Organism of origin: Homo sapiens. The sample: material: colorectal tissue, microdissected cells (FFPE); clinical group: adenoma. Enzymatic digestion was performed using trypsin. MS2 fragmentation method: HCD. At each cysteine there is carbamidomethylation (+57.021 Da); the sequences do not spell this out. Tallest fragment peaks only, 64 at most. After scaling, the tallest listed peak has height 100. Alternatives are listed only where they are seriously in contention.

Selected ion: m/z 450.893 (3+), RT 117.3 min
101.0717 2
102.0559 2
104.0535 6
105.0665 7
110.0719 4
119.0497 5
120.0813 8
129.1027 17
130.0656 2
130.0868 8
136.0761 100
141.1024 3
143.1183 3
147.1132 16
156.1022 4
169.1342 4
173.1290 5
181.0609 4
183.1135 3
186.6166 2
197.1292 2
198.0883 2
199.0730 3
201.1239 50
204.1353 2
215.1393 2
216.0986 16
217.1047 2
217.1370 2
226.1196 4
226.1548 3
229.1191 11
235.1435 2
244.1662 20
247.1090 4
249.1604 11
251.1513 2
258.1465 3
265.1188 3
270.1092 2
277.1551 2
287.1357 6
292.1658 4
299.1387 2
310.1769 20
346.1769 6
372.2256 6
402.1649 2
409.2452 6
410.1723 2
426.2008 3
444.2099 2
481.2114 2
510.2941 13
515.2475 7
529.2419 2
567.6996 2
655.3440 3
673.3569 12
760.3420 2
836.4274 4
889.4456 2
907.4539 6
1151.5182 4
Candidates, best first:
  DISQAYYTVYK: 99%
Monoisotopic mass: 1349.6503 Da
Explained intensity: 67%
Protein match: Annexin A3 (ANXA3, P12429)
Position in protein: 127-137
Species: Homo sapiens
Measured neutral mass: 1349.657 Da
Order taken from the database: D1-I2, S3-Q4
What each peak is:
101.0717 2 imm. Q
102.0559 2 unknown
104.0535 6 unknown
105.0665 7 unknown
110.0719 4 unknown
119.0497 5 unknown
120.0813 8 unknown
129.1027 17 y1-H2O
130.0656 2 unknown
130.0868 8 y1-NH3
136.0761 100 imm. Y
141.1024 3 unknown
143.1183 3 unknown
147.1132 16 y1
156.1022 4 unknown
169.1342 4 unknown
173.1290 5 unknown
181.0609 4 unknown
183.1135 3 unknown
186.6166 2 unknown
197.1292 2 unknown
198.0883 2 int. SQ-H2O
199.0730 3 unknown
201.1239 50 a2
204.1353 2 unknown
215.1393 2 unknown
216.0986 16 int. SQ
217.1047 2 unknown
217.1370 2 unknown
226.1196 4 unknown
226.1548 3 unknown
229.1191 11 b2
235.1435 2 unknown
244.1662 20 unknown
247.1090 4 int. YT-H2O
249.1604 11 unknown
251.1513 2 unknown
258.1465 3 unknown
265.1188 3 int. YT
270.1092 2 unknown
277.1551 2 unknown
287.1357 6 int. SQA
292.1658 4 y2-H2O
299.1387 2 unknown
310.1769 20 y2
346.1769 6 unknown
372.2256 6 unknown
402.1649 2 unknown
409.2452 6 y3
410.1723 2 unknown
426.2008 3 b4-H2O
444.2099 2 b4
481.2114 2 unknown
510.2941 13 y4
515.2475 7 b5
529.2419 2 unknown
567.6996 2 unknown
655.3440 3 y5-H2O
673.3569 12 y5
760.3420 2 unknown
836.4274 4 y6
889.4456 2 y7-H2O
907.4539 6 y7
1151.5182 4 unknown